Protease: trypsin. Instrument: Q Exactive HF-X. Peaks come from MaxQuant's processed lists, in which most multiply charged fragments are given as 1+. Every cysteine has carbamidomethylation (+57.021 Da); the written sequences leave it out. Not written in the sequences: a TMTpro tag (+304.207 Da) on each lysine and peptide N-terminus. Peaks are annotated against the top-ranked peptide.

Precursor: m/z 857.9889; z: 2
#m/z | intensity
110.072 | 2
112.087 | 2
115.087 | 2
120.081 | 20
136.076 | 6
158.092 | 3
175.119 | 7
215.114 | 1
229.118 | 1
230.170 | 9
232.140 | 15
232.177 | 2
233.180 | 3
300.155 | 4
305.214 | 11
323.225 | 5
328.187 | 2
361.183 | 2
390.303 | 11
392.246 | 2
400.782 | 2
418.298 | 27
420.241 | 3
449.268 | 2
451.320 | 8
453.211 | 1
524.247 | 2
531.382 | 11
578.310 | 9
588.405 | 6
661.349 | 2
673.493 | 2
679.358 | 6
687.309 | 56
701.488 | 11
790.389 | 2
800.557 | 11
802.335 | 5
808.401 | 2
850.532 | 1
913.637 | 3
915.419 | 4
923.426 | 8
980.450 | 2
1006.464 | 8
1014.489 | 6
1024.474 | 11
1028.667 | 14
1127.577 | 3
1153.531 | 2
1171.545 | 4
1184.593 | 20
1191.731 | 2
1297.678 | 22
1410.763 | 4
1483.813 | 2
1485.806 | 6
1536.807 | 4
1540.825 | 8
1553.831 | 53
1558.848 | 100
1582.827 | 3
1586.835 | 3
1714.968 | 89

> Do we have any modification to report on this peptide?
None to report.

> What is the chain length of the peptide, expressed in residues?
12 amino acid residues.

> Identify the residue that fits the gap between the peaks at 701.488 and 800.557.
The distance between the peaks is 99.069, which fits the residue mass of valine (V), 99.068.

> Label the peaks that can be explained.
175.119 [y(1)+ +R], 232.140 [y(2)+ +G], 361.183 [y(3)+ +E], 524.247 [y(4)+ +Y], 687.309 [y(5)+ +Y], 802.335 [y(6)+ +D], 915.419 [y(7)+ +I], 1014.489 [y(8)+ +V], 1127.577 [y(9)+ +L], 1184.593 [y(10)+ +G], 1297.678 [y(11)+ +I], 418.298 [b(1)+ +L], 531.382 [b(2)+ +I], 588.405 [b(3)+ +G], 701.488 [b(4)+ +L], 800.557 [b(5)+ +V], 913.637 [b(6)+ +I], 1028.667 [b(7)+ +D], 1191.731 [b(8)+ +Y], 158.092 [y(1)-NH3+], 215.114 [y(2)-NH3+], 390.303 [a(1)+], 673.493 [a(4)+], 1714.968 [precursor+], 328.187 [int(VID)], 112.087 [immonium R-NH3], 136.076 [immonium Y], 305.214 [whole tag]

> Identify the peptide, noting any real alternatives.
LIGLVIDYYEGR
Chance of being right: 99%

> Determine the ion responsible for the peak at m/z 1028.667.
m/z: 1028.667 | Ion: b(7)+ | Description: the first 7 residues (LIGLVID), charge 1+

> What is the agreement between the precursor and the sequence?
Theory gives m/z 857.9886; the error is then +0.4 ppm.

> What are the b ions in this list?
b1, b2, b3, b4, b5, b6, b7 and b8.